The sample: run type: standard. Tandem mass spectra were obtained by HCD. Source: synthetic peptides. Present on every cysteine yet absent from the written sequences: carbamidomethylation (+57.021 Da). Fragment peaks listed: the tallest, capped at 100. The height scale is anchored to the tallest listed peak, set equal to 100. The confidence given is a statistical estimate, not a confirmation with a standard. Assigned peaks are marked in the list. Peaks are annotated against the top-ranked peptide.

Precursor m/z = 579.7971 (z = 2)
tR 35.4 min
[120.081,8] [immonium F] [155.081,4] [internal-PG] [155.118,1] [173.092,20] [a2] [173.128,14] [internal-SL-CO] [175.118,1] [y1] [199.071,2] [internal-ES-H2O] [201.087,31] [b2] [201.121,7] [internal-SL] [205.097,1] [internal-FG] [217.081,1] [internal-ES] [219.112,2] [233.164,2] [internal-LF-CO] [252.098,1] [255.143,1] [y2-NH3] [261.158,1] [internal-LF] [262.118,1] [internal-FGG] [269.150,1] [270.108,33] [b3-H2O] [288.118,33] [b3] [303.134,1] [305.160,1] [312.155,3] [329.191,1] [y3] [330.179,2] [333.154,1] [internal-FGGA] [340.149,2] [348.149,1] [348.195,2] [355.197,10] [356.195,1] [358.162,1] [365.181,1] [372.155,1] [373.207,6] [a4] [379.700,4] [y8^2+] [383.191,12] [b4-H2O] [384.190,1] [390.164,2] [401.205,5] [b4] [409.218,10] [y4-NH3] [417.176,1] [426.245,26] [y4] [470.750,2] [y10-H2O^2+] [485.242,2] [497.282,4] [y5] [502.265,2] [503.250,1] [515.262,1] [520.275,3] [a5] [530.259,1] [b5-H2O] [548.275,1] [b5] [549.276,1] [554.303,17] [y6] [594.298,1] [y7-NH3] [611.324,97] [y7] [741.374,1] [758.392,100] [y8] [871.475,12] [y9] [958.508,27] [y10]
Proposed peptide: AESLFGGAPGPR (confidence 99%)
Theoretical neutral mass: 1157.5829 Da; Error: -2.8 ppm; Bonds covered: 9 of 11; Neutral mass: 1157.580 Da; Residues the ladder does not order: A1-E2, G10-P11